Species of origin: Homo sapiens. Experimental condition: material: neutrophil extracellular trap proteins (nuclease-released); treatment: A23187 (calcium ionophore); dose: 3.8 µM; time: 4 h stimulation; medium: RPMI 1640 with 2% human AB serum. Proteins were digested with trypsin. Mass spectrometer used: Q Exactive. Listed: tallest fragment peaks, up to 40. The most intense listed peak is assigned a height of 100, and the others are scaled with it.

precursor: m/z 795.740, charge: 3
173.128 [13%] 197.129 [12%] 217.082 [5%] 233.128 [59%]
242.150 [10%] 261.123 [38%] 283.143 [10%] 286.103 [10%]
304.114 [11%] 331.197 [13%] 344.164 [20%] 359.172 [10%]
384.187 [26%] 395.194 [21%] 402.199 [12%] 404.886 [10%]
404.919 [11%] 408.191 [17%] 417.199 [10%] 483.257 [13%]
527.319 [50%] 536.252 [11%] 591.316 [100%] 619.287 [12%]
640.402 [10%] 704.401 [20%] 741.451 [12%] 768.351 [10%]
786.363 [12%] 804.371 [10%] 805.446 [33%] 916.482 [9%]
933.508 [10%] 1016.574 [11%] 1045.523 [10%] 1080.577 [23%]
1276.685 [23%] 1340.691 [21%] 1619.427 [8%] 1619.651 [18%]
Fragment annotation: y3 +M(ox)TK (395.194), y5 +PV (591.316), y6 +L (704.401), y7 +T (805.446), y8 +Q (933.508), y9 +F (1080.577), y11 +PY (1340.691), b4 (402.199), b8 (804.371), b10 +LQ (1045.523), y3-CH4SO (331.197), y5-CH4SO (527.319), y6-CH4SO (640.402), y7-CH4SO (741.451), y8-NH3 (916.482), y9-CH4SO (1016.574), y11-CH4SO (1276.685), b4-H2O (384.187), b5-H2O (483.257), b8-H2O (786.363), a2 (173.128), internal PV (197.129), internal SE (217.082), internal PY-CO (233.128), internal LQ (242.150), internal PY (261.123), internal SSE-H2O (286.103), internal SSE (304.114), internal PVM(ox) (344.164), internal PYF (408.191), internal SSEL (417.199), internal QPYF (536.252)
Best hit: VTNSVSSELQPYFQTLPVM(ox)TK
Confidence: 90%
Could also be: none
Theoretical neutral mass: 2384.1934 Da
Bond coverage: 9 of 20
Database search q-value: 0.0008
Protein match: Bactericidal permeability-increasing protein (BPI, P17213)
Location: 209-229
Taxon: Homo sapiens
Precursor neutral mass: 2384.198 Da